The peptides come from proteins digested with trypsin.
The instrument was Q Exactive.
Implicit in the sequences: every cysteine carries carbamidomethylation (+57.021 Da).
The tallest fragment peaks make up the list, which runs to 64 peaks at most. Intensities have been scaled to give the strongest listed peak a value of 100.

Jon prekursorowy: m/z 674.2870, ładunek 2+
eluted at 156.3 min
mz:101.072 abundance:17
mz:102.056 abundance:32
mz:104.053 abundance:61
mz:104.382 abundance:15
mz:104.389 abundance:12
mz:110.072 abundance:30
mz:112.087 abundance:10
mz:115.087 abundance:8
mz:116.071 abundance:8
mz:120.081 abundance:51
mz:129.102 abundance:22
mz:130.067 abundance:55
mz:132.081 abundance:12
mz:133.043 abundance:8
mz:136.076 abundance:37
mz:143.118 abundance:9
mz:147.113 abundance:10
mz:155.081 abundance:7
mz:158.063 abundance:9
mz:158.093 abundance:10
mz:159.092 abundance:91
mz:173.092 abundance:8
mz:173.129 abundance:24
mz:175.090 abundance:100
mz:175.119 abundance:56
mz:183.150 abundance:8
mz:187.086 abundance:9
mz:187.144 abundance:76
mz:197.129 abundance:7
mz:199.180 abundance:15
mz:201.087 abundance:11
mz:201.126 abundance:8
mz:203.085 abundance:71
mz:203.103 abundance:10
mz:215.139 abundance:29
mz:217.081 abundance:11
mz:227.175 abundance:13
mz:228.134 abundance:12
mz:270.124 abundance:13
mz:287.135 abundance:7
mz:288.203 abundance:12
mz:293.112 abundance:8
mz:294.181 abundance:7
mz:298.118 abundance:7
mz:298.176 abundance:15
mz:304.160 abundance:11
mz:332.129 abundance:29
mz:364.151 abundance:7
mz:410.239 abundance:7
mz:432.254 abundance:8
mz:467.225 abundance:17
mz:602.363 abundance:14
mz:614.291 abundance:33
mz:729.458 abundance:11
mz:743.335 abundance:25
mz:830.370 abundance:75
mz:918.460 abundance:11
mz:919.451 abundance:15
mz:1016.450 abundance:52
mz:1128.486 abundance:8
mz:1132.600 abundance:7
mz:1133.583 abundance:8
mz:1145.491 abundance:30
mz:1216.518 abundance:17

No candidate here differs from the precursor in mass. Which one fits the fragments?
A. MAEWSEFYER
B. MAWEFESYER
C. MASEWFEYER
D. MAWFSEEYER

Answer: A

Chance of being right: 99%
Annotation:
a2 175.090
W immonium 159.092
y6 830.370
b2 203.085
M immonium 104.053
y1 175.119
y7 1016.450
F immonium 120.081
Y immonium 136.076
y4 614.291
E immonium 102.056
y8 1145.491
b3 332.129
y5 743.335
y3 467.225
y9 1216.518
y2 304.160
internal-SE 217.081
internal-AE 201.087
y1-NH3 158.093
R-NH3 immonium 112.087
internal-AE-CO 173.092
internal-YE 293.112
internal-SEF 364.151
y2-NH3 287.135